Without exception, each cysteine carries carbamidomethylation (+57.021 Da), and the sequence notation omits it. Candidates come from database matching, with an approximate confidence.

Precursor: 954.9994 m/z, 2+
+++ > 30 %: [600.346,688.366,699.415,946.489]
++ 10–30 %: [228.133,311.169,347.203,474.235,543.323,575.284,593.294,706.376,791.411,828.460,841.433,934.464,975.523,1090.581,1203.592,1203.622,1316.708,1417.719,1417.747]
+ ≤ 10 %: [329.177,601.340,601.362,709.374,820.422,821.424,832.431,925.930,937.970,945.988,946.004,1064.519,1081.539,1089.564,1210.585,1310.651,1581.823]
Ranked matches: {"NITYTINNFEVGPVATR": 0.99}
Explained intensity: 86%
Backbone bonds with an ion: 12 of 16
Protein's organism: Candidatus Lokiarchaeum
Neutral mass: 1907.984 Da
Marked peaks:
600.35 → y6
699.42 → y7
688.37 → b6-H2O
946.49 → p-NH3(2+)
593.29 → b5
828.46 → y8
1203.62 → y11
474.24 → b4-H2O
543.32 → y5
841.43 → y15(2+)
575.28 → b5-H2O
347.20 → y3
975.52 → y9
228.13 → b2
706.38 → b6
934.46 → b8
1316.71 → y12
311.17 → b3-H2O
1417.75 → y13
1089.56 → y10
1081.54 → b9
709.37 → y13(2+)
1210.59 → b10
945.99 → p-H2O(2+)
329.18 → b3
832.43 → y15-H2O(2+)
820.42 → b7
1064.52 → b9-NH3

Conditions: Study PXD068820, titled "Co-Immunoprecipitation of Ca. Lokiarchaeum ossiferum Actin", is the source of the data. The specimen is from Candidatus Lokiarchaeum ossiferum. Experimental condition: material: formaldehyde-crosslinked cell lysate; treatment: IgG beads (control); extract: immunoprecipitation, on-bead digest. The proteins had been digested by trypsin. Measurements were performed with timsTOF HT as the instrument.